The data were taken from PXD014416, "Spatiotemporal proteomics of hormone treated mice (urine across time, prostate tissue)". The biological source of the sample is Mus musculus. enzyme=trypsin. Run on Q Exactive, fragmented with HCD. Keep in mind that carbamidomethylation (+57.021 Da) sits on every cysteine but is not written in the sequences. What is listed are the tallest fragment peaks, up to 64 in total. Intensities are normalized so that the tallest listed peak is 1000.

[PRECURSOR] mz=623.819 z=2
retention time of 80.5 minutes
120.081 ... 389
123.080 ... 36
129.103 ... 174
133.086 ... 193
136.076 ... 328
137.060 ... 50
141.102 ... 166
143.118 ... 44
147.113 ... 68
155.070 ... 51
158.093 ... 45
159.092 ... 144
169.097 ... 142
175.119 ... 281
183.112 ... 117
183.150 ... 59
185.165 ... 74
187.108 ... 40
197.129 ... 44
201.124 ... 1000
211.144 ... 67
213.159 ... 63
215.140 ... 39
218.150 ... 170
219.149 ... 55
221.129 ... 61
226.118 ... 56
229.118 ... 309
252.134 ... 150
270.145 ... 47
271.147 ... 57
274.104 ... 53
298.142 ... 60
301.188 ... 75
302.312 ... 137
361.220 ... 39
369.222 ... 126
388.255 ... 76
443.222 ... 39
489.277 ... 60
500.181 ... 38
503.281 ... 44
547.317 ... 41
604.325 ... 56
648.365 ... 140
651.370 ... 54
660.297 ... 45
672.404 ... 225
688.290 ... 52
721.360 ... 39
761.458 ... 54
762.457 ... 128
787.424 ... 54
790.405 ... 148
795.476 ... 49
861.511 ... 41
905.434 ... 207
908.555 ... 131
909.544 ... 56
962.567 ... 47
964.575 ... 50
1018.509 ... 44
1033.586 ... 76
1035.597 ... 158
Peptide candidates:
1) DLIDWTDGIAK, 99%
Formula: C56H87N13O19
Monoisotopic mass: 1245.6241 Da
Cleavages seen: 8 of 10
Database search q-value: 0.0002
Measured neutral mass: 1245.623 Da
Peak assignments: y1 at 147.113; y2 at 218.150; y4 at 388.255; y5 at 503.281; y6 at 604.325; y7 at 790.405; y8 at 905.434; y9 at 1018.509; b2 at 229.118; y1-H2O at 129.103; a2 at 201.124; TDG internal at 274.104; immonium W at 159.092